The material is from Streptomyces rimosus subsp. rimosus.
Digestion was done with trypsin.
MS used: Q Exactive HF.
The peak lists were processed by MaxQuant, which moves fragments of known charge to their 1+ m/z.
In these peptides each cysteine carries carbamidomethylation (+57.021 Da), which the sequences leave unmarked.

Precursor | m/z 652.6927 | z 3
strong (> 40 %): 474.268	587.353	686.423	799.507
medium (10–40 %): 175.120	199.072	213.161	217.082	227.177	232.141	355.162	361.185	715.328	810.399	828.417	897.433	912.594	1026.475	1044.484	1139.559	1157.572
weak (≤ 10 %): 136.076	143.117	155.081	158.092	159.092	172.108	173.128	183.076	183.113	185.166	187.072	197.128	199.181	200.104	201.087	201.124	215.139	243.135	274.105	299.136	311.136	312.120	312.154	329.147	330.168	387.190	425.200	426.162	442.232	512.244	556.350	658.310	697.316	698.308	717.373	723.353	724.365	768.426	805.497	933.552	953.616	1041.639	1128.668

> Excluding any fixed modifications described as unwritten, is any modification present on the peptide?
No, nothing to report.

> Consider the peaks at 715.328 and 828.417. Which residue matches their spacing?
It works out to 113.089, which fits leucine or isoleucine (L/I) (residue mass 113.084).

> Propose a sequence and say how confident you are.
1) QAELSEGLSELLVLLEGR (prob. 0.99)

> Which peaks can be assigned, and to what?
158.092 (y1-NH3); 172.108 (a2); 173.128 (internal-LS-CO); 175.120 (y1); 183.076 (b2-NH3); 183.113 (internal-LS-H2O); 185.166 (internal-LV-CO); 187.072 (internal-EG); 199.072 (internal-SE-H2O); 199.181 (internal-LL-CO); 200.104 (b2); 201.087 (internal-AE); 201.124 (internal-LS); 213.161 (internal-LV); 215.139 (internal-EL-CO); 217.082 (internal-SE); 227.177 (internal-LL); 232.141 (y2); 243.135 (internal-EL); 274.105 (internal-SEG); 311.136 (b3-H2O); 312.120 (b3-NH3); 312.154 (internal-ELS-H2O); 329.147 (b3); 330.168 (internal-ELS); 361.185 (y3); 387.190 (internal-LSEG); 442.232 (b4); 474.268 (y4); 587.353 (y5); 658.310 (b6); 686.423 (y6); 697.316 (b7-H2O); 698.308 (b7-NH3); 715.328 (b7); 799.507 (y7); 810.399 (b8-H2O); 828.417 (b8); 897.433 (b9-H2O); 912.594 (y8); 1026.475 (b10-H2O); 1041.639 (y9); 1044.484 (b10); 1128.668 (y10); 1139.559 (b11-H2O); 1157.572 (b11)

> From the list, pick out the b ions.
b2, b3, b4, b6, b7, b8, b10 and b11.